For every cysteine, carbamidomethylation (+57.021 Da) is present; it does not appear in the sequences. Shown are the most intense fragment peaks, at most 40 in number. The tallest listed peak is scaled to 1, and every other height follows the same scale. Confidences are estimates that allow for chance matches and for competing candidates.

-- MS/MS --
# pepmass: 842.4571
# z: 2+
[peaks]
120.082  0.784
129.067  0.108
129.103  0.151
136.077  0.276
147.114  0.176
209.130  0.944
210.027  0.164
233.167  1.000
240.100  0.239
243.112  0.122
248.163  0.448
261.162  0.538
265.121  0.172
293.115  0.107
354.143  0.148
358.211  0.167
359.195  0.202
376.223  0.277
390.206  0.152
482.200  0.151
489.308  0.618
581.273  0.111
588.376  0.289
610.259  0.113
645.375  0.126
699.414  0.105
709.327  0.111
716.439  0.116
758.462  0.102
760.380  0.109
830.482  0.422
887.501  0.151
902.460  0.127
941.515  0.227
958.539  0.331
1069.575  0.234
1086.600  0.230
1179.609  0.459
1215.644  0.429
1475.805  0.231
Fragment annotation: 129.103 is y1-18, 136.077 is Imm-Y, 147.114 is y1, 248.163 is y2, 358.211 is y4-18, 359.195 is y4-17, 376.223 is y4, 489.308 is y5, 1069.575 is y10-17, 1086.600 is y10, 1215.644 is y11
Peptide matches:
  QVLGAESPLYHLGATK: high
Monoisotopic mass: 1682.8992 Da
Mass error: +0.3 ppm
Explained intensity: 29%
Bonds covered: 6 of 15
Protein: Unconventional myosin-XVB (MYO15B, Q96JP2)
Protein's organism: Homo sapiens
Order taken from the database: Q1-A5, S7-H11, G13-A14

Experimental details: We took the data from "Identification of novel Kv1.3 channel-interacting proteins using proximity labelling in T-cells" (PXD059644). The sample comes from Homo sapiens. Experimental condition: strain: Jurkat clone E6-1; material: cells; medium: RPMI-1640 with 10% FBS. The digest was prepared with trypsin. The instrument used was Q Exactive. Fragments with a clear isotope pattern were recalculated as singly charged ions.